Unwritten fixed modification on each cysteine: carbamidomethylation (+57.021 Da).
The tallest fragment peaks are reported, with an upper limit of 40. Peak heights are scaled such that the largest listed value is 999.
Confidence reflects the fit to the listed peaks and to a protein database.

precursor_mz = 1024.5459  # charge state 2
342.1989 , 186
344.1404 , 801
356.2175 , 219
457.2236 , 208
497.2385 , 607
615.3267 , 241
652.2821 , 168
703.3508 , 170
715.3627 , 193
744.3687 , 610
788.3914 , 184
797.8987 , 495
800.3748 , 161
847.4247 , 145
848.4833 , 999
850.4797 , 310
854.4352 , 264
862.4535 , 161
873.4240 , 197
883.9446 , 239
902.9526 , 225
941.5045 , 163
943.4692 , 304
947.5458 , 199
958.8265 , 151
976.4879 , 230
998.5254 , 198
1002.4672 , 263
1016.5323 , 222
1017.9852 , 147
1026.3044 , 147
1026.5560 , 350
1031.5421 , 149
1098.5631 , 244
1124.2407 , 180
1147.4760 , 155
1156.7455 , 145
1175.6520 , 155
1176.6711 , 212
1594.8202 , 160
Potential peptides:
  LLESAETEEVVDIFQVVK, probability 0.70
Observed mass: 2047.077 Da
Labelled peaks:
m/z 848.4833: y(7)
m/z 947.5458: y(8)
m/z 1175.6520: y(10)
m/z 356.2175: b(3)
m/z 744.3687: b(7)
m/z 873.4240: b(8)
m/z 1002.4672: b(9)
m/z 902.9526: y(16)-NH3++
m/z 457.2236: int(EEVV)

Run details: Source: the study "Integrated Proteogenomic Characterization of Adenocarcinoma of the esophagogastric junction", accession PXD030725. Source species: Homo sapiens. For digestion, trypsin was used. Data were collected on autoflex.